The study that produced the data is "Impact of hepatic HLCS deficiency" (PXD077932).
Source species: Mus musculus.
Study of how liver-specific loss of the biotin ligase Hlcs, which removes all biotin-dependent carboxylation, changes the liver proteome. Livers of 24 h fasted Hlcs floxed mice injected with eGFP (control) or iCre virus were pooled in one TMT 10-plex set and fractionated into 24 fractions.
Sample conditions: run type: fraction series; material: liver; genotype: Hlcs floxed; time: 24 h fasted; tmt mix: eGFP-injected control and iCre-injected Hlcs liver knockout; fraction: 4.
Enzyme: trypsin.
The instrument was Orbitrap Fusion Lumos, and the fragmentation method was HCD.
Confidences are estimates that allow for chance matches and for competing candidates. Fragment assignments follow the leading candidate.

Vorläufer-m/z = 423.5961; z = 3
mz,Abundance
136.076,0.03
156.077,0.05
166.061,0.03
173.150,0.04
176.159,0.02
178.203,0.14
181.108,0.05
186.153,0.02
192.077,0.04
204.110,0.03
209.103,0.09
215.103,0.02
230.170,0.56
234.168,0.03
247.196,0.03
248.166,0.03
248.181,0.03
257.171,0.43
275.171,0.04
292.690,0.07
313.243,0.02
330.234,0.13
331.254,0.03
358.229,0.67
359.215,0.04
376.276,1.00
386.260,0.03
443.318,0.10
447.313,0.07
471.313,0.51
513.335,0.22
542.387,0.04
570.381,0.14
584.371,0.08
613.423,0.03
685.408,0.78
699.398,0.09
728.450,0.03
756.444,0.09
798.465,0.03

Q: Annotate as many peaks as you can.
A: y(1) (376.276) | y(2) (513.335) | y(2)(2+) (257.171) | y(3) (584.371) | y(3)(2+) (292.690) | y(4) (699.398) | y(5) (798.465) | b(1) (358.229) | b(2) (471.313) | b(3) (570.381) | b(4) (685.408) | b(5) (756.444) | a(1) (330.234) | a(2) (443.318) | a(3) (542.387) | a(5) (728.450) | AH-CO internal (181.108) | AH internal (209.103) | VD internal (215.103) | tag ion (230.170)

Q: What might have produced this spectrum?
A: (+229.16)-QLVDAHK(+229.16)
Reliability: confident